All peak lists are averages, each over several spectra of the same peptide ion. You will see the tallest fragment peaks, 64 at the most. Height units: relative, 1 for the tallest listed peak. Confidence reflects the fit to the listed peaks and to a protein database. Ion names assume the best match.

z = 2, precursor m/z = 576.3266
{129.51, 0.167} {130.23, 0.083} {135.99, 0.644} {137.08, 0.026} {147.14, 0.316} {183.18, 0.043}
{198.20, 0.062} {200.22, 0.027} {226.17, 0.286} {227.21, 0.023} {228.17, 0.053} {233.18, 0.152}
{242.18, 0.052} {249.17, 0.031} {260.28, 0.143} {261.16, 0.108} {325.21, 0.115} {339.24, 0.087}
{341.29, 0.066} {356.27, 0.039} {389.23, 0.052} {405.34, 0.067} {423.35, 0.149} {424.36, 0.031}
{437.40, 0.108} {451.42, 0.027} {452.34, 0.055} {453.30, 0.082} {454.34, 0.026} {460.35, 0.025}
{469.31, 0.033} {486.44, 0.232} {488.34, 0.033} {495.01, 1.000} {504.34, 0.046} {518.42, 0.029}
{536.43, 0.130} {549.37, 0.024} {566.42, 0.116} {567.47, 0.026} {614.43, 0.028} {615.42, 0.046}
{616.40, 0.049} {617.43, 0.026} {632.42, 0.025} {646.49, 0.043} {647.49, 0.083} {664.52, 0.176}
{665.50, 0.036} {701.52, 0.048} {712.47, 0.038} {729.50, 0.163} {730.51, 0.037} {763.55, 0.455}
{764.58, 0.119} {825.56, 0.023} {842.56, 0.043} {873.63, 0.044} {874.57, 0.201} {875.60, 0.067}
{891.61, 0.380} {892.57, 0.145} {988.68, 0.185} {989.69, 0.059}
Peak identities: y1 = 147.14; y2 = 260.28; y3 = 423.35; y4 = 536.43; y5 = 664.52; y6 = 763.55; y7 = 891.61; y8 = 988.68; y8++ = 495.01; b2 = 261.16; b3 = 389.23; b4 = 488.34; b5 = 616.40; b6 = 729.50; b7 = 892.57; y1-NH3 = 130.23; y2-H2O = 242.18; y3-H2O = 405.34; y4-H2O = 518.42; y5-H2O = 646.49; y5-NH3 = 647.49; y7-H2O = 873.63; b6-NH3 = 712.47; a2 = 233.18; a4 = 460.35; a6 = 701.52; b7-H2O or y7-NH3 = 874.57; y3 isotope = 424.36; b5 isotope = 617.43; y5 isotope = 665.50; b6 isotope = 730.51; y6 isotope = 764.58; y8 isotope = 989.69
Matches:
- YPQVQLYLK (prob. 99%)
Chemical formula: C56H86N12O14
Calculated mass: 1150.6386 Da
Order not fixed by the main ion series: none

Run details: Species: Zea mays. Note that fragmentation was by HCD. Fragment tolerance: 0.5 m/z.